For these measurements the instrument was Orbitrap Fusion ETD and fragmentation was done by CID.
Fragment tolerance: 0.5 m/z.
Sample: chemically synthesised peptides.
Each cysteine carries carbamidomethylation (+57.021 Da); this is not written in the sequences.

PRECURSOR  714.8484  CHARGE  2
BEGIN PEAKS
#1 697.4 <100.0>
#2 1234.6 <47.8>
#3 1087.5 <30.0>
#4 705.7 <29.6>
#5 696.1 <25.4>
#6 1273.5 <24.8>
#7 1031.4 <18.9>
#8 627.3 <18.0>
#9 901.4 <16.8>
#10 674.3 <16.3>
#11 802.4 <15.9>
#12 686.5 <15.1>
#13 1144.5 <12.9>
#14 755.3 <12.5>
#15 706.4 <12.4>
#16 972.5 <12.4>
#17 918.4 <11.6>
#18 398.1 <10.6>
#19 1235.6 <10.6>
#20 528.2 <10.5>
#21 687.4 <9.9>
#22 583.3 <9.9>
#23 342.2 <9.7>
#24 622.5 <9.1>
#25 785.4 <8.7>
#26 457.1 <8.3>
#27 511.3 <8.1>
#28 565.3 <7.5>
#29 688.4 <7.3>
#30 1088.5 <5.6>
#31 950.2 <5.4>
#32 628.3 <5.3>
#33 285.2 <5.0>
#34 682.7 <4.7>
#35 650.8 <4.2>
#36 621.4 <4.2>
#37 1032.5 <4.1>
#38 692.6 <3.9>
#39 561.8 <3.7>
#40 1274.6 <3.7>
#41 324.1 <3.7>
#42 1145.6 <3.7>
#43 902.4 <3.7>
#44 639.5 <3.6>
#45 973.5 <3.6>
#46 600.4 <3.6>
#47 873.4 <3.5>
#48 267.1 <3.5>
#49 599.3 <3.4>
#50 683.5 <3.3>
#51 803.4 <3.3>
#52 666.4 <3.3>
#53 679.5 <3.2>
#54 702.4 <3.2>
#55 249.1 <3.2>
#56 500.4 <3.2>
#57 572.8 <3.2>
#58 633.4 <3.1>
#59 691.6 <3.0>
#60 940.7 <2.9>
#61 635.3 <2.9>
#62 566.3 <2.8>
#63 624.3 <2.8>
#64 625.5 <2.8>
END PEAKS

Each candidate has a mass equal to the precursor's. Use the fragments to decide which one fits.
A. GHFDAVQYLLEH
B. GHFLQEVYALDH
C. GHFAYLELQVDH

Select A (GHFDAVQYLLEH). Count of matched b and y ions: 20 for A, 6 for B and 5 for C.

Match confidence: 99%
Fragment annotation:
- 267.1: y2-18
- 285.2: y2
- 324.1: b3-18
- 342.2: b3
- 398.1: y3
- 457.1: b4
- 511.3: y4
- 528.2: b5
- 599.3: a6
- 627.3: b6
- 628.3: b6+i
- 674.3: y5
- 686.5: y11^2
- 705.7: prec-18^2
- 755.3: b7
- 785.4: y6-17
- 802.4: y6
- 803.4: y6+i
- 901.4: y7
- 902.4: y7+i
- 918.4: b8
- 972.5: y8
- 973.5: y8+i
- 1031.4: b9
- 1032.5: b9+i
- 1087.5: y9
- 1088.5: y9+i
- 1144.5: b10
- 1145.6: b10+i
- 1234.6: y10
- 1235.6: y10+i
- 1273.5: b11
- 1274.6: b11+i